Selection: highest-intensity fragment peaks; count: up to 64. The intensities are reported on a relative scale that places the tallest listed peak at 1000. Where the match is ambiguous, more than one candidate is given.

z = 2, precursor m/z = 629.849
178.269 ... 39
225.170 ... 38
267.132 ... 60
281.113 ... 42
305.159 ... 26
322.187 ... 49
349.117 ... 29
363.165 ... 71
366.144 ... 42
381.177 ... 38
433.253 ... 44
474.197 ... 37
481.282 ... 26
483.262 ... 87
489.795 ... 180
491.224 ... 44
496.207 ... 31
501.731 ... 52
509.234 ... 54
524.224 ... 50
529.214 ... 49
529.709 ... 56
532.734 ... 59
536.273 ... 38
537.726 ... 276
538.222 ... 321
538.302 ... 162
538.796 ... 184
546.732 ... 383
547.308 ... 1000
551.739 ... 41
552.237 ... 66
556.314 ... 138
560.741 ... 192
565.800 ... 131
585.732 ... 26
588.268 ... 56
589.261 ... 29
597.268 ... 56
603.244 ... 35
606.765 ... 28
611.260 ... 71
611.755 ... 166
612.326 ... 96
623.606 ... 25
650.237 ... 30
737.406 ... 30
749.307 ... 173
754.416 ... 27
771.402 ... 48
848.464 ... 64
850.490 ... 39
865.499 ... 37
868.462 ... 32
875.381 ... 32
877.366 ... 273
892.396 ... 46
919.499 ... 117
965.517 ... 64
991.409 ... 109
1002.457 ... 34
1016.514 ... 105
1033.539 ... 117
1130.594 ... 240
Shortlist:
1) KPNANRIALDF, probability 99%
Chemical formula: C56H91N17O16; Bonds covered: 7 of 10; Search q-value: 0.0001; From protein: Galectin-3 (LGALS3, P17931); Position in protein: 139-149; Species: Homo sapiens
What each peak is:
m/z 281.11: y2
m/z 322.19: b3-H2O
m/z 433.25: b8^2
m/z 481.28: b9-NH3^2
m/z 489.80: b9^2
m/z 538.30: b10-H2O^2
m/z 538.80: b10-NH3^2
m/z 547.31: b10^2
m/z 565.80: y10^2
m/z 848.46: y7
m/z 865.50: b8
m/z 919.50: y8
m/z 1016.51: y9-NH3
m/z 1033.54: y9
m/z 1130.59: y10

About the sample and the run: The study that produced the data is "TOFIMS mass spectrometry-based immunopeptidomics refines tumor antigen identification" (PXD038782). The sample comes from Homo sapiens. Conditions of this sample: extract: HLA ligand immunoaffinity purification; method: Orbitrap Fusion Lumos DDA. The peptides under study were measured in the absence of a protease digestion step. These are CID spectra.